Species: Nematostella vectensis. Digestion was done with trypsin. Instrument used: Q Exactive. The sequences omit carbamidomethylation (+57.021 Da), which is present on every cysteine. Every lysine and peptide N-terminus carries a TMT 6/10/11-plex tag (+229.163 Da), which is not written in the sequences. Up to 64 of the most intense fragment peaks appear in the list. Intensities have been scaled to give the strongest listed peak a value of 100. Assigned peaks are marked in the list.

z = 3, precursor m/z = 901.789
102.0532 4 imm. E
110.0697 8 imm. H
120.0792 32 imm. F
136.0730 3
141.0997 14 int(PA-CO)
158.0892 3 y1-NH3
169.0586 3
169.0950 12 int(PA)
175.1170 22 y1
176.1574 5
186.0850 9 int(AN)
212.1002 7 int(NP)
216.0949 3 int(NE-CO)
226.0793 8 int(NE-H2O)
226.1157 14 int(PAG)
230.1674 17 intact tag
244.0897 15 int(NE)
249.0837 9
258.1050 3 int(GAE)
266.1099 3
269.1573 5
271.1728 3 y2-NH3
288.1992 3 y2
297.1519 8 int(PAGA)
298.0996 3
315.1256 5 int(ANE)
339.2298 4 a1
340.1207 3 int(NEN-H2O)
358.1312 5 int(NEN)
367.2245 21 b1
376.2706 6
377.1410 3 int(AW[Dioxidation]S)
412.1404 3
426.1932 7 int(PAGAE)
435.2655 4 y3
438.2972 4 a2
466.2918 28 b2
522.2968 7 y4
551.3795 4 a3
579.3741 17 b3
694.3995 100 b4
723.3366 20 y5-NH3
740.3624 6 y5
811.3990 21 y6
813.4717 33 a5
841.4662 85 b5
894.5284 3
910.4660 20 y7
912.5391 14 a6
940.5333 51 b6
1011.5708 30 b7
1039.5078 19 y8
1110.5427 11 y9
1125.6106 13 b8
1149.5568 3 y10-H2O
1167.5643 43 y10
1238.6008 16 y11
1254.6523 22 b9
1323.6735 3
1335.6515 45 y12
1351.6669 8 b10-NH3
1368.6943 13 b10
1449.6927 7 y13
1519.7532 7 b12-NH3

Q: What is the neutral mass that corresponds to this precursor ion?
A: 2702.345 Da, i.e. (m/z − 1.00728) × 3.

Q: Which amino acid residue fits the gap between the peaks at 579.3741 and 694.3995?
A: Observed 115.0254, residue mass 115.0269, matched to aspartate (D).

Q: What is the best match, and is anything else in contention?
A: {"HVIDFVANENPAGAEVAW[Dioxidation]SFIR": "90%"}